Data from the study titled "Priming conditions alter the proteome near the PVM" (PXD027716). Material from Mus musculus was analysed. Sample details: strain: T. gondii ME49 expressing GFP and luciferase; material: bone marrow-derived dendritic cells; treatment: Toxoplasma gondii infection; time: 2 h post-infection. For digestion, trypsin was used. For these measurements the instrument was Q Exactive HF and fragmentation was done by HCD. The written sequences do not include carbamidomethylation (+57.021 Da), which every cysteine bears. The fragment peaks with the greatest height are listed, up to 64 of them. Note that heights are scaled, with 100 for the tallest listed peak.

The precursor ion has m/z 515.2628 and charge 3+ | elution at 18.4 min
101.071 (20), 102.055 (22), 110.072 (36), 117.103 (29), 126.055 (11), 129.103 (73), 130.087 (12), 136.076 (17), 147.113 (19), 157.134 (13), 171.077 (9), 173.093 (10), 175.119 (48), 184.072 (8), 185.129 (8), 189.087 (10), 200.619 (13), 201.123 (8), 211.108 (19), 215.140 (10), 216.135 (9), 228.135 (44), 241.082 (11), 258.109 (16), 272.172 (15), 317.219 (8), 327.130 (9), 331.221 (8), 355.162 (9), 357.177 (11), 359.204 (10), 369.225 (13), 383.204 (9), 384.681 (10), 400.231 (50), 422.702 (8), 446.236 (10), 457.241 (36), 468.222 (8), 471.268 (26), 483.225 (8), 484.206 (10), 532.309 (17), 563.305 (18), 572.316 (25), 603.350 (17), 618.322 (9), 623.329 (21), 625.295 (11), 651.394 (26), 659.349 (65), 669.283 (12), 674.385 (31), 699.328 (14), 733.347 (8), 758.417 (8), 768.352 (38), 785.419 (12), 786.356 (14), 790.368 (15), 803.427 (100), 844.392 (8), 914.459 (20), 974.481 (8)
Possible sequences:
#1 KSPEQESVSTAPQR - 0.99
PTMs: none
Monoisotopic mass: 1542.7638 Da
Explained intensity: 31%
Backbone bonds with an ion: 8 of 13
Species: Mus musculus
Peak assignments: 175.119: y1 | 400.231: y3 | 200.619: y3 2+ | 471.268: y4 | 572.316: y5 | 659.349: y6 | 758.417: y7 | 216.135: b2 | 699.328: b6 | 383.204: y3-NH3 | 768.352: b7-H2O | 384.681: b7-H2O 2+ | 355.162: int PEQ | 357.177: int STAP | 484.206: int PEQE | 101.071: imm. Q | 102.055: imm. E